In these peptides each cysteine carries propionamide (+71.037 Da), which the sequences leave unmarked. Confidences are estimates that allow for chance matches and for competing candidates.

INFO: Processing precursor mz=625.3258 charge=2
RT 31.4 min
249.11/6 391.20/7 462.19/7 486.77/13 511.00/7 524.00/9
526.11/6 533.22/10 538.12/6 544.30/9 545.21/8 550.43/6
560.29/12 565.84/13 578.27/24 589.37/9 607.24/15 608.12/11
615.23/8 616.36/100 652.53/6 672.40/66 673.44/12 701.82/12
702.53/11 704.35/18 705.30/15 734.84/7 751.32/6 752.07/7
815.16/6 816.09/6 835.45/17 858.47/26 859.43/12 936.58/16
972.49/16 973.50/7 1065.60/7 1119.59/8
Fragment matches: y4 (462.19) | y6 (672.40) | y7 (835.45) | y8 (936.58) | y9 (1065.60) | y9++ (533.22) | b5 (578.27) | y10-NH3 (1119.59) | b5-H2O (560.29) | a5 (550.43) | parent-H2O++ (616.36) | y6 13C (673.44)
Rank 1: IAETYPIGTER, probability 0.99
Share of listed intensity explained: 50%; Precursor neutral mass: 1248.637 Da; Order taken from the database: I1-A2, P6-I7, G8-R11

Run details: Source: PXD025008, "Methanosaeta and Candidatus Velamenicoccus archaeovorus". Sample conditions: run type: fraction series; organism: Methanosaeta and Candidatus Velamenicoccus archaeovorus (enrichment culture); material: cells; medium: methanogenic medium with limonene as carbon source; fraction: gel slice 02. The protease used was trypsin. Recorded with CID fragmentation (instrument: LTQ Orbitrap Velos). Fragment masses are of low resolution, good to about 0.5 m/z.